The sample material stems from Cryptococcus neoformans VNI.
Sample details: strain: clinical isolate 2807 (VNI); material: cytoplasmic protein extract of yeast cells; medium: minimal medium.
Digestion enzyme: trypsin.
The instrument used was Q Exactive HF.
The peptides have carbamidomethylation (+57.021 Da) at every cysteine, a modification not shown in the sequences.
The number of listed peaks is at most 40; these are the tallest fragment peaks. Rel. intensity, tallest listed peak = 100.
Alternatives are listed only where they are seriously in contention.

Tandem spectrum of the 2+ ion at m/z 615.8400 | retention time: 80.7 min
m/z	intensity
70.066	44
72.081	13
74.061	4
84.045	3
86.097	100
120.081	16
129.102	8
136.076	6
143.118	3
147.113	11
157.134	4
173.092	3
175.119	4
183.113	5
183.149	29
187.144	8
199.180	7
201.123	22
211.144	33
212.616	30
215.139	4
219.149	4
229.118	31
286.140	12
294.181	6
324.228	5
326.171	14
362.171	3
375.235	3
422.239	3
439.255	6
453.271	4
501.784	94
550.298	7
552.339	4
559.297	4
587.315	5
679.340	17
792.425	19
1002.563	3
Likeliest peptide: IDPLLEQQFK
Match confidence: 99%
Modifications: none
Calculated monoisotopic mass: 1229.6656 Da
Bonds covered: 9 of 9
From protein: 40S ribosomal protein S8 (CNAG_03198, J9VXL7)
Protein positions: 155-164
Order taken from the database: none
Explained peaks: {"imm(L/I)": 86.10, "y_8++": 501.78, "imm(P)": 70.07, "int PL": 211.14, "b_2": 229.12, "int PL-CO": 183.15, "a_2": 201.12, "y_6": 792.43, "y_5": 679.34, "imm(F)": 120.08, "b_3": 326.17, "y_1": 147.11, "y_1-H2O": 129.10, "y_4": 550.30, "b_4": 439.26, "y_2": 294.18, "int PLL": 324.23, "b_5": 552.34, "int PLLE": 453.27, "y_9++": 559.30, "y_8": 1002.56, "imm(E-H2O)": 84.05, "y_3": 422.24}